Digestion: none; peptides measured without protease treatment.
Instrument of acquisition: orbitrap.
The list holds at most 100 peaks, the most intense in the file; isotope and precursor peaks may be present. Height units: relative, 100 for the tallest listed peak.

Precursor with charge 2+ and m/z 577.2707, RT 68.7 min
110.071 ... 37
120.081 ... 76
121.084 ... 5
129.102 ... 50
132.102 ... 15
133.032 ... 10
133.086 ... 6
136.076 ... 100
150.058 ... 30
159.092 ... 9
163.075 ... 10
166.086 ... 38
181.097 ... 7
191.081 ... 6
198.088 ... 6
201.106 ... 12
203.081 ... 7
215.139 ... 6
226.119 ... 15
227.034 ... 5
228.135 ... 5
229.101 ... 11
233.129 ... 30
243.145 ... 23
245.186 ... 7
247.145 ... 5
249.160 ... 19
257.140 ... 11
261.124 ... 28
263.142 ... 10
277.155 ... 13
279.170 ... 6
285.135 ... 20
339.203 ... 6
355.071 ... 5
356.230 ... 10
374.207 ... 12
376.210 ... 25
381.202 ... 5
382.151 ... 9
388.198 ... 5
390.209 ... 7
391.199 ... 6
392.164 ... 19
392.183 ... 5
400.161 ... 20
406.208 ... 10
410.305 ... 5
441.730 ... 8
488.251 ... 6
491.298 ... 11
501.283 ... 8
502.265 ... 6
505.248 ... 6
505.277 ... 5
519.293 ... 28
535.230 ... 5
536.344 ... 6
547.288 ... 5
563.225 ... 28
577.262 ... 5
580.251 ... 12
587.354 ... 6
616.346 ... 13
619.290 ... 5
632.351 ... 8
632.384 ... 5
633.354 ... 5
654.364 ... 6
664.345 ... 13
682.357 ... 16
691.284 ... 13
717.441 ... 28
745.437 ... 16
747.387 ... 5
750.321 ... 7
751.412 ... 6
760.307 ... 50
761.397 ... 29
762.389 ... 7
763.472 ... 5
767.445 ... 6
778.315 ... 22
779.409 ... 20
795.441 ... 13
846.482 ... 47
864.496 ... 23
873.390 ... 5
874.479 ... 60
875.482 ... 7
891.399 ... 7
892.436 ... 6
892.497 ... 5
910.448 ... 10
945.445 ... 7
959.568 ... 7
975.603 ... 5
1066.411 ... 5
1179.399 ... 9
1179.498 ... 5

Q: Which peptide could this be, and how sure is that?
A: HFDYQSLLM (prob. 99%)

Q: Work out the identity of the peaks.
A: {"110.07": "H immonium", "120.08": "F immonium", "121.08": "F immonium 13C", "136.08": "Y immonium", "150.06": "y1", "257.14": "a2", "263.14": "y2", "285.14": "b2", "382.15": "b3-H2O", "400.16": "b3", "535.23": "a4", "563.23": "b4", "691.28": "b5", "750.32": "a6", "760.31": "b6-H2O", "778.32": "b6", "873.39": "b7-H2O", "891.40": "b7"}